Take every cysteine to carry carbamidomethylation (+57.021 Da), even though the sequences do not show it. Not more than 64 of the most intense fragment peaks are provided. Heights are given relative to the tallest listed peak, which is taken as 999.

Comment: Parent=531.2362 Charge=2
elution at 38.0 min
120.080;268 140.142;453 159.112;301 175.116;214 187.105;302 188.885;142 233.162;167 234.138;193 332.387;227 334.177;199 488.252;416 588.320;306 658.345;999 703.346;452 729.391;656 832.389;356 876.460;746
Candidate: DNEDNWLR (prob. 99%)
PTMs: none
Calculated monoisotopic mass: 1060.4574 Da
Backbone bonds with an ion: 4 of 7
Neutral mass: 1060.458 Da
Residues whose order the peaks leave open: D1-N2, N5-L7
Assigned peaks:
mz,ion
703.346,y5
832.389,y6
588.320,y4
175.116,y1

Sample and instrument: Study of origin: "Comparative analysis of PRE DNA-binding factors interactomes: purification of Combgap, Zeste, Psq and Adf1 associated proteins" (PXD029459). The sample was obtained from Drosophila melanogaster. Experimental condition: strain: S2 cells; material: nuclear extract; extract: immunoprecipitation eluate. Peptides were produced with trypsin as the protease. Acquisition instrument: Orbitrap Fusion Lumos.